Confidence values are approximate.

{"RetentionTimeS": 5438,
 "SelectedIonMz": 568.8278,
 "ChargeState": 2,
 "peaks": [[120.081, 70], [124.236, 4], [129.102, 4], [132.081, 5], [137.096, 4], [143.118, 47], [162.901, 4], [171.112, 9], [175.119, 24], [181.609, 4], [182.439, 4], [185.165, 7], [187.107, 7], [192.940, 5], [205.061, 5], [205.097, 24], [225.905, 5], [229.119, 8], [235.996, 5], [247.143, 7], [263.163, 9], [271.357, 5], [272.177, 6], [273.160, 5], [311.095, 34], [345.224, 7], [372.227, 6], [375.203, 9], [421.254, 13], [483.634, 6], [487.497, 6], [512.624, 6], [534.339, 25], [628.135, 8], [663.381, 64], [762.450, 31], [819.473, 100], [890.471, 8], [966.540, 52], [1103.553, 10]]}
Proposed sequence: GIFGVELFVR
How sure: 99%
Mods: none; Formula: C55H85N13O13; Error: +1.8 ppm; Bonds covered: 7 of 9; Protein's organism: Candidatus Thiodictyon; Order not fixed by the main ion series: G1-I2, F8-V9
Assignments:
* 819.473 = y(7)
* 120.081 = immonium F
* 663.381 = y(5)
* 966.540 = y(8)
* 143.118 = a(2)
* 762.450 = y(6)
* 534.339 = y(4)
* 205.097 = int(FG)
* 175.119 = y(1)
* 421.254 = y(3)
* 171.112 = b(2)
* 375.203 = b(4)
* 229.119 = int(VE)
* 247.143 = int(FV)

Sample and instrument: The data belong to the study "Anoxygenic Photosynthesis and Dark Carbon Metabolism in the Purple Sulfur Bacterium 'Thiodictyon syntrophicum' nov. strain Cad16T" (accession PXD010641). The sample is from Candidatus Thiodictyon syntrophicum str. Cad16. Cell pellets lysed in sodium deoxycholate, sonicated, digested with iST kit; nanoLC C18 column, Q Exactive DDA, label-free quantification with MaxQuant. Digestion protease: trypsin. Tandem mass spectra were obtained on Q Exactive by means of HCD fragmentation.